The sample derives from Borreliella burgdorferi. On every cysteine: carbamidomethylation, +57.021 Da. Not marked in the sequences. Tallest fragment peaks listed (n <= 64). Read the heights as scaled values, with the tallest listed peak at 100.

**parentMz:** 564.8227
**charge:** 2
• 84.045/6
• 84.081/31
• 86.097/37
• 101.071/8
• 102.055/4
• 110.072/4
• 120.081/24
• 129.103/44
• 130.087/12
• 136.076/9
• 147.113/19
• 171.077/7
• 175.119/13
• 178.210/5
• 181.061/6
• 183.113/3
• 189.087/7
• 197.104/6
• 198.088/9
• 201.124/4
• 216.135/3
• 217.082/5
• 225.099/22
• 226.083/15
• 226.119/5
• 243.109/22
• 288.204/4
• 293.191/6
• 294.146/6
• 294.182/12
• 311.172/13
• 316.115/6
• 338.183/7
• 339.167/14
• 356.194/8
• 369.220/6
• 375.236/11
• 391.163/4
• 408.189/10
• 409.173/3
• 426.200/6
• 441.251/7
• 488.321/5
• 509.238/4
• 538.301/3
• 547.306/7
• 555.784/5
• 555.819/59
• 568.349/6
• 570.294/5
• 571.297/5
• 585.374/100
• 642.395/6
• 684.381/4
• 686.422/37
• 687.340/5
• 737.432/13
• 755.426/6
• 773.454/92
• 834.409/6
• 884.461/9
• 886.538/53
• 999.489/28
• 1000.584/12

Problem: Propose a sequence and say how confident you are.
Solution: [Acetyl]-AELVIEGLSR
Conf.: probable, 90%

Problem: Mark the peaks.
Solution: [(175.119, "y1"), (375.236, "y3"), (773.454, "y7"), (886.538, "y8"), (555.819, "parent-H2O++"), (84.045, "immonium E-H2O"), (86.097, "immonium L/I"), (102.055, "immonium E")]

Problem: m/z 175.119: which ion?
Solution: For m/z 175.119, the assignment is y1: the last residue (R), charge 1+.